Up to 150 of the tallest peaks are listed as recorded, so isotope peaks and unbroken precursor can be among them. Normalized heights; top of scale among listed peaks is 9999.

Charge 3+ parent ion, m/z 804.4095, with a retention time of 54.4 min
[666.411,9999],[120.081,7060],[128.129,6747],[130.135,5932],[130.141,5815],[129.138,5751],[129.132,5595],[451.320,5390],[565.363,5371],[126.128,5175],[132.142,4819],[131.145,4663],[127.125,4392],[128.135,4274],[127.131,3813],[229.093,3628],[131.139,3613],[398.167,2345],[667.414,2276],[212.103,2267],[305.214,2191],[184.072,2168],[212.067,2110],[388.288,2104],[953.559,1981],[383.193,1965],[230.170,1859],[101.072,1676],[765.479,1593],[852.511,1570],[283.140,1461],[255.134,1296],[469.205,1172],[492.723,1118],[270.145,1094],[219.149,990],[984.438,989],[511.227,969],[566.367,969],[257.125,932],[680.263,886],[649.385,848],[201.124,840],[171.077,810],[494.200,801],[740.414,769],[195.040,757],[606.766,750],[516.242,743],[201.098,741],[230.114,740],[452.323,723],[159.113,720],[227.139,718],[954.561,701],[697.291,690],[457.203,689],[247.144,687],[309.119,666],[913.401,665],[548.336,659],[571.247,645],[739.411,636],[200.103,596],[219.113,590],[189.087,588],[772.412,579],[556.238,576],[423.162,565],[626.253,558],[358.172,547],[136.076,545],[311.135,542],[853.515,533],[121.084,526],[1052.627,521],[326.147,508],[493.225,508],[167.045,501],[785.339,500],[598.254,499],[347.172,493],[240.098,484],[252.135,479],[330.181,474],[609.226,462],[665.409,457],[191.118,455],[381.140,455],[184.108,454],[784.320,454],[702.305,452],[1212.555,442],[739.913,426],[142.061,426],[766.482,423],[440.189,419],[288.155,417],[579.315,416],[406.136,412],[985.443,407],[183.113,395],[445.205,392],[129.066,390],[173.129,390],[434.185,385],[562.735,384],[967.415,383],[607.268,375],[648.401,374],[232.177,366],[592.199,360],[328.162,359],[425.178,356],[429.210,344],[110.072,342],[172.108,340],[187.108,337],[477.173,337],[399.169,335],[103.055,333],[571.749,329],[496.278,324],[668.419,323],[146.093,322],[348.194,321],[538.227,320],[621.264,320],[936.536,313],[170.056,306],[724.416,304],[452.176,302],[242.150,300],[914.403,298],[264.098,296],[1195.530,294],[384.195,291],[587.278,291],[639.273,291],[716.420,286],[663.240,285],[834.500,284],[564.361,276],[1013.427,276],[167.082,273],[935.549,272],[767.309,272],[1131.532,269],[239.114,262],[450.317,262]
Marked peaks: [(451.320, "y1"), (565.363, "y2"), (666.411, "y3"), (765.479, "y4"), (852.511, "y5"), (953.559, "y6"), (1052.627, "y7"), (229.093, "b2"), (326.147, "b3"), (440.189, "b4"), (511.227, "b5"), (626.253, "b6"), (697.291, "b7"), (784.320, "b8"), (1013.427, "b10"), (548.336, "y2-NH3"), (648.401, "y3-H2O"), (649.385, "y3-NH3"), (834.500, "y5-H2O"), (935.549, "y6-H2O"), (936.536, "y6-NH3"), (212.067, "b2-NH3"), (309.119, "b3-NH3"), (423.162, "b4-NH3"), (494.200, "b5-NH3"), (609.226, "b6-NH3"), (680.263, "b7-NH3"), (201.098, "a2"), (598.254, "a6"), (159.113, "internal SV-CO"), (171.077, "internal ST-H2O"), (172.108, "internal QA-CO"), (173.129, "internal VT-CO"), (183.113, "internal VT-H2O"), (184.108, "internal NP-CO"), (187.108, "internal SV"), (189.087, "internal ST"), (191.118, "internal AF-CO"), (200.103, "internal QA"), (201.124, "internal VT"), (212.103, "internal NP"), (219.113, "internal AF"), (219.149, "internal FV-CO"), (230.114, "internal TQ"), (247.144, "internal FV"), (257.125, "internal QQ"), (270.145, "internal VTS-H2O"), (283.140, "internal PNA"), (288.155, "internal VTS"), (328.162, "internal QQA"), (330.181, "internal FVT-H2O"), (347.172, "internal QAF"), (348.194, "internal FVT"), (358.172, "internal TQQ"), (398.167, "internal PNAD"), (429.210, "internal TQQA"), (445.205, "internal STQQ"), (469.205, "internal PNADA"), (556.238, "internal PNADAS"), (101.072, "immonium Q"), (120.081, "immonium F"), (305.214, "whole tag"), (126.128, "tag reporter"), (127.125, "tag reporter"), (127.131, "tag reporter"), (128.129, "tag reporter"), (128.135, "tag reporter"), (129.132, "tag reporter"), (129.138, "tag reporter"), (130.135, "tag reporter"), (130.141, "tag reporter"), (131.139, "tag reporter"), (131.145, "tag reporter"), (132.142, "tag reporter"), (121.084, "immonium F M+1"), (399.169, "internal PNAD M+1"), (452.323, "y1 M+1"), (566.367, "y2 M+1"), (667.414, "y3 M+1"), (668.419, "y3 M+2"), (766.482, "y4 M+1"), (853.515, "y5 M+1"), (954.561, "y6 M+1")]
Assignment: NNPNADASTQQAFVTSVTNK(tmtpro), 0.99
Modified residues: a TMTpro tag on K20 | Elemental formula: C95[13C]7H164N28[15N]2O37 | Monoisotopic mass: 2410.2049 Da | Intensity explained: 80% | Bonds covered: 15 of 19 | Species: Arabidopsis thaliana

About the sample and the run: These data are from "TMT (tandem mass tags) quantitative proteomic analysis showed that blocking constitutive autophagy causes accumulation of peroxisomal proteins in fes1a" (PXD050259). The sample derives from Arabidopsis thaliana. Experimental condition: material: seedlings; medium: MS solid medium. Digestion: trypsin. Tandem mass spectra were obtained on Q Exactive HF by means of HCD fragmentation.